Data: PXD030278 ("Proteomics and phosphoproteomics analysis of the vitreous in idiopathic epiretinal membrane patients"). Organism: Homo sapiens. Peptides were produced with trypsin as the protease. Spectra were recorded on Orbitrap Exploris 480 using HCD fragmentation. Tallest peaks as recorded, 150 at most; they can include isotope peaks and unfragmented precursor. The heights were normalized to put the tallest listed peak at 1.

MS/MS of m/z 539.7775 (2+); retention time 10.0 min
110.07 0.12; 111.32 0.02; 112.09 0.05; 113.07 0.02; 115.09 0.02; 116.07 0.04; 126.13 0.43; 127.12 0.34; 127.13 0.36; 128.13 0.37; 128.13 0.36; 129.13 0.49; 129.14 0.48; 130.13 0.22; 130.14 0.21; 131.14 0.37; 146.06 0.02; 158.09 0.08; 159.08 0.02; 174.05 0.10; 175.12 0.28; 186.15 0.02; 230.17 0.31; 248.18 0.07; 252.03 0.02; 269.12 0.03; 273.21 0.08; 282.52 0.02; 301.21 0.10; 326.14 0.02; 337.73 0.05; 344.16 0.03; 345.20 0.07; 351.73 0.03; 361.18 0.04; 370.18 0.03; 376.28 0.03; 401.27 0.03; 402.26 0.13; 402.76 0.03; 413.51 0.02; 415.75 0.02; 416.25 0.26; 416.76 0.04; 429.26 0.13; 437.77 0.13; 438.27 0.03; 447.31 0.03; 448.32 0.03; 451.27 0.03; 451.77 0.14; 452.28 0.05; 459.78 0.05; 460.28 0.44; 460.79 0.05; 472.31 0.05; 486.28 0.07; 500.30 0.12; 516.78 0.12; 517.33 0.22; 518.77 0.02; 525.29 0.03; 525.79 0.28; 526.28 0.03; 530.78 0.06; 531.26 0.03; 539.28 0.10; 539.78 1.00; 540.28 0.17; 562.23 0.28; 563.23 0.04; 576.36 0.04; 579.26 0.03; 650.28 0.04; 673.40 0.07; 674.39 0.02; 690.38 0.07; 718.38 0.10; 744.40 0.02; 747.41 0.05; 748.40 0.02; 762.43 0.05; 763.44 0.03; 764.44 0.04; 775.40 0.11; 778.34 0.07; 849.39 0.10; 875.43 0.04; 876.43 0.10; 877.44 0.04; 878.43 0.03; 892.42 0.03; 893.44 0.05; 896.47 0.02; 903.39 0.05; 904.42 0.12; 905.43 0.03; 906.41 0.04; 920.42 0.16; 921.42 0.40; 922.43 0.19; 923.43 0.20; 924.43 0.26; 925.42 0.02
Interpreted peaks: 112.09 is immonium R-NH3; 126.13 is reporter ion; 127.12 is reporter ion; 127.13 is reporter ion; 128.13 is reporter ion; 128.13 is reporter ion; 129.13 is reporter ion; 129.14 is reporter ion; 130.13 is reporter ion; 130.14 is reporter ion; 131.14 is reporter ion; 158.09 is y1-NH3; 175.12 is y1; 230.17 is whole tag; 273.21 is a1; 301.21 is b1; 344.16 is y3-NH3; 361.18 is y3; 401.27 is a2; 429.26 is b2; 472.31 is a3; 500.30 is b3; 530.78 is prec-H2O^2; 531.26 is prec-NH3^2; 539.78 is prec^2; 540.28 is prec^2 13C; 562.23 is y4-NH3; 563.23 is y4-NH3 13C; 579.26 is y4; 650.28 is y5; 690.38 is a4; 718.38 is b4; 775.40 is b5; 778.34 is y6; 904.42 is b6; 905.43 is b6 13C
Proposed sequence: [TMT6plex]-AQAW[Dioxidation]GER
Estimated confidence: strong
Chemical formula: C43[13C]4H72N13[15N]O15; Calculated monoisotopic mass: 1077.5406 Da; Precursor error: -0.2 ppm; Share of listed intensity explained: 58%; Protein: Apolipoprotein E (APOE, P02649); Residues: 225-231; Measured neutral mass: 1077.540 Da; Residues whose order the peaks leave open: none